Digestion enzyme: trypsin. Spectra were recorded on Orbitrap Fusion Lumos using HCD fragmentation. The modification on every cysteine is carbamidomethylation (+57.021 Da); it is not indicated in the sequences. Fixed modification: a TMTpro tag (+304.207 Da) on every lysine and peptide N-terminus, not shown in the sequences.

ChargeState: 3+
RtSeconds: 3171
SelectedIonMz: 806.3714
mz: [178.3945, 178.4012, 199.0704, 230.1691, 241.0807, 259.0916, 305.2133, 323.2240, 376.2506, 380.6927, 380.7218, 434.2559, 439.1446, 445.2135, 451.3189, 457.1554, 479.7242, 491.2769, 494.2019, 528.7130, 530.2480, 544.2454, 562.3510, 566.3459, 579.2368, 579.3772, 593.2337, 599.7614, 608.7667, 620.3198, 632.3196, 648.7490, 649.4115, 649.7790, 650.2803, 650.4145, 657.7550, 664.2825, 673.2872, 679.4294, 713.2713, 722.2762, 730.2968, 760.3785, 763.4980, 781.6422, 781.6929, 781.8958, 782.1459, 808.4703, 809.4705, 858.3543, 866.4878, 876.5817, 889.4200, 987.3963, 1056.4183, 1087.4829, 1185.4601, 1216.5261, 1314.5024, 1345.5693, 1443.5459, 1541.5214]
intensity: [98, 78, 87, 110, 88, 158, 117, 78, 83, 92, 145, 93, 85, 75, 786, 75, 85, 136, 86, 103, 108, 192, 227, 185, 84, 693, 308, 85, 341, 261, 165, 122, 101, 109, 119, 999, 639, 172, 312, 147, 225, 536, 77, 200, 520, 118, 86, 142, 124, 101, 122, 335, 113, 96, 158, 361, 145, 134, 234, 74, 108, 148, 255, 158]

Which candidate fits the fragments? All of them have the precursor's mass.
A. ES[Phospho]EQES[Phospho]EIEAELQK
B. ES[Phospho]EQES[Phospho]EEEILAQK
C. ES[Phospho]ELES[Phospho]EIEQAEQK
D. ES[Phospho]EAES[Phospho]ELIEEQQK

Best fit: B
Matches among the b and y ions: 6 for A, 10 for B, 4 for C and 4 for D.

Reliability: 0.99
Fragment annotation: 241.0807 -> int. EE-H2O | 259.0916 -> int. EE | 305.2133 -> whole tag | 434.2559 -> b_1 | 451.3189 -> y_1 | 562.3510 -> y_2-NH3 | 579.3772 -> y_2 | 632.3196 -> b_3-H3PO4 | 650.4145 -> y_3 | 730.2968 -> b_3 | 760.3785 -> b_4-H3PO4 | 763.4980 -> y_4 | 858.3543 -> b_4 | 876.5817 -> y_5 | 889.4200 -> b_5-H3PO4 | 987.3963 -> b_5 | 1056.4183 -> b_6-H3PO4 | 1185.4601 -> b_7-H3PO4 | 1314.5024 -> b_8-H3PO4 | 1443.5459 -> b_9-H3PO4 | 1541.5214 -> b_9